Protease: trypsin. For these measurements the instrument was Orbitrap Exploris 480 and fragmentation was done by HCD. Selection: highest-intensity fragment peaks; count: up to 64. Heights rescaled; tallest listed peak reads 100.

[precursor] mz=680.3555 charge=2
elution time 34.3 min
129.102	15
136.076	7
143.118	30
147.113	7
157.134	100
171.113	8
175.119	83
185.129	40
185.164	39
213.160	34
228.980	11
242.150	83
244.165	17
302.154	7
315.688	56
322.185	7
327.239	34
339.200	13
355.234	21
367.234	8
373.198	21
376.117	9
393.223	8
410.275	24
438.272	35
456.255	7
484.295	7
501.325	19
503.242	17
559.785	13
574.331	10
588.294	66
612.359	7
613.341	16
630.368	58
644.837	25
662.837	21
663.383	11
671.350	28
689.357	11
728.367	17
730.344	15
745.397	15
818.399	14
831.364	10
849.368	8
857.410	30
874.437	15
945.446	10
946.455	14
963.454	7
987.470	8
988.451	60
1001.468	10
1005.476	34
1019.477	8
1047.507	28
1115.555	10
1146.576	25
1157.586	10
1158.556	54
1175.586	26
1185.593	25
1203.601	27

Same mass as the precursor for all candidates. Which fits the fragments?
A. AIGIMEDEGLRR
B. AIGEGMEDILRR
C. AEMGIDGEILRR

The answer is A, AIGIMEDEGLRR.

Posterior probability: 0.99
Explained peaks: [(175.119, "y1"), (501.325, "y4"), (630.368, "y5"), (745.397, "y6"), (373.198, "y6²⁺"), (874.437, "y7"), (1005.476, "y8"), (503.242, "y8²⁺"), (559.785, "y9²⁺"), (1175.586, "y10"), (588.294, "y10²⁺"), (644.837, "y11²⁺"), (185.129, "b2"), (242.150, "b3"), (355.234, "b4"), (730.344, "b7"), (1185.593, "b11"), (484.295, "y4-NH3"), (612.359, "y5-H2O"), (613.341, "y5-NH3"), (728.367, "y6-NH3"), (857.410, "y7-NH3"), (987.470, "y8-H2O"), (988.451, "y8-NH3"), (1158.556, "y10-NH3"), (157.134, "a2"), (327.239, "a4"), (671.350, "p-H2O²⁺"), (143.118, "internal IG-CO"), (171.113, "internal IG"), (302.154, "internal GIM"), (376.117, "internal MED"), (456.255, "internal EGLR")]
Likely interfering peptide: VIVTQEDLATNR (2+, m/z 679.87): b2 213.160, y5 574.331, y6 689.357, y7 818.399, y8 946.455, y9 1047.507, y10 1146.576